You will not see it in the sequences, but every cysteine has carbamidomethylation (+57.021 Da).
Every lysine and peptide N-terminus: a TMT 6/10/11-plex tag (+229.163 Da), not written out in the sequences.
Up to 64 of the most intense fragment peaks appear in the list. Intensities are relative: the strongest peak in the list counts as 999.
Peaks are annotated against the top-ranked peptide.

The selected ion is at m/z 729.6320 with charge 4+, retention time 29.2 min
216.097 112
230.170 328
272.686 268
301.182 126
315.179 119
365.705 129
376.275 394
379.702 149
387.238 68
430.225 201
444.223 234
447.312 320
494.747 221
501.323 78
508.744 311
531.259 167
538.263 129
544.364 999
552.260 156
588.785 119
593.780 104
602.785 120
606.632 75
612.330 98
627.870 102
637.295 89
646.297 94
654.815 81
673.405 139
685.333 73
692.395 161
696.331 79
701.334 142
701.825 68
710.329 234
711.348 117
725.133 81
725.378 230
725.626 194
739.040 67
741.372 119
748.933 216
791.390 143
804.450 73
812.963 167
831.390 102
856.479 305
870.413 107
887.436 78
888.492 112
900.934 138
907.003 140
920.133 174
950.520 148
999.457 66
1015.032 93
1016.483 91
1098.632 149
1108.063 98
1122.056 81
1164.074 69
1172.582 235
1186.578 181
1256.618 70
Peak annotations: 216.097 internal SQ, 230.170 whole tag, 272.686 y3^2+, 315.179 b3^2+, 376.275 y1, 379.702 b4^2+, 430.225 internal TSQI, 444.223 b5^2+, 447.312 y2, 508.744 b6^2+, 544.364 y3, 552.260 b7^2+, 593.780 b8-18^2+, 602.785 b8^2+, 606.632 b13^3+, 612.330 b3-17, 627.870 y9^2+, 637.295 b9-18^2+, 646.297 b9^2+, 673.405 y4, 692.395 y10^2+, 710.329 b10^2+, 725.133 p-18^4+, 725.378 p-17^4+, 725.626 p-17^4+ isotope, 741.372 b4-17, 748.933 y11^2+, 791.390 b18^3+, 804.450 y12-17^2+, 812.963 y12^2+, 831.390 b12^2+, 856.479 y13^2+, 870.413 b5-17, 887.436 b5, 888.492 y6, 900.934 b13-17^2+, 907.003 y14^2+, 950.520 y15^2+, 999.457 b6-17, 1015.032 y16^2+, 1016.483 b6, 1098.632 y8, 1122.056 b17^2+, 1186.578 b18^2+, 1256.618 y20-18^2+
Peptide candidates:
1) RNEEEESTSQIERPLSQEPAK, confident
Mods: only the fixed ones; Formula: C116[13C]8H205N33[15N]2O45; Intensity explained: 78%; Bonds covered: 16 of 20; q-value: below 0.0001; From protein: RNA-binding protein 34 (RBM34, P42696); Order taken from the database: R1-E3, P14-L15, S16-Q17

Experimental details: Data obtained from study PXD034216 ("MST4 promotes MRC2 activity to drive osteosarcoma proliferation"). Species of origin: Homo sapiens. Sample conditions: strain: SaOS-2; material: osteosarcoma cells; tmt mix: MST4 overexpression and empty vector control, three replicates each. Proteolysis was carried out with trypsin. The peptide ions were fragmented by HCD; the mass spectrometer was Orbitrap Fusion.